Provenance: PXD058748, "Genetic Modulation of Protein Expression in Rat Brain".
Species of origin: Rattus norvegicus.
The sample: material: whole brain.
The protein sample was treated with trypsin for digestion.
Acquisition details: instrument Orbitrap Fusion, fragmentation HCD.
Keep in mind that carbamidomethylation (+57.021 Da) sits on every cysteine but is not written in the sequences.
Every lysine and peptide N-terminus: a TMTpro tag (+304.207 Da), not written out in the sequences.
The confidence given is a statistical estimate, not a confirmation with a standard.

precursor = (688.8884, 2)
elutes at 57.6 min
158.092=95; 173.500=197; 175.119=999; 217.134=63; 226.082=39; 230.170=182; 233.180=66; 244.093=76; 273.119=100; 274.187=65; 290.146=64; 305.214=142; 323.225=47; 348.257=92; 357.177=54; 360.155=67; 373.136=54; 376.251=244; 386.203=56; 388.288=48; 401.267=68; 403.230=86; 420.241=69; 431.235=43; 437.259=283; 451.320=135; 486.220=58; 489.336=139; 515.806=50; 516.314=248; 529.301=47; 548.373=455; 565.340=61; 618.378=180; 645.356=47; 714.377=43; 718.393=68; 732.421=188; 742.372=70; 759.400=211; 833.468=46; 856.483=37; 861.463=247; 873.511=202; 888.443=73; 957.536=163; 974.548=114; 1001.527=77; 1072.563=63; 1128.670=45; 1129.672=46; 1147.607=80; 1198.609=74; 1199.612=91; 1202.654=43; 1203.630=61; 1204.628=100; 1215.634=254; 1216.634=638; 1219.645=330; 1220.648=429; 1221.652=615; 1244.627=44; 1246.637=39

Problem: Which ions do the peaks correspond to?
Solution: y1 +R (175.119); y2 +D (290.146); y3 +L (403.230); y4 +L (516.314); y5 +E (645.356); y6 +N (759.400); y7 +E (888.443); y8 +I (1001.527); b1 +A (376.251); b2 +I (489.336); b3 +E (618.378); b4 +N (732.421); b5 +E (861.463); b6 +L (974.548); b8 +LD (1202.654); y1-17 (158.092); y2-17 (273.119); y3-17 (386.203); y6-17 (742.372); a1 (348.257); a5 (833.468); int. IEN (357.177); int. ENE (373.136); int. IENE (486.220); tag ion (305.214)

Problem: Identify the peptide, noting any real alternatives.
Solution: {"AIENELLDR": "almost certain"}

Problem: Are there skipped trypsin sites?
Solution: There are none.

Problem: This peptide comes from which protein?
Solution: Glutathione synthetase (Gss, P46413), residues 222 to 230.

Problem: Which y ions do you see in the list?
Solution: y1, y2, y3, y4, y5, y6, y7 and y8.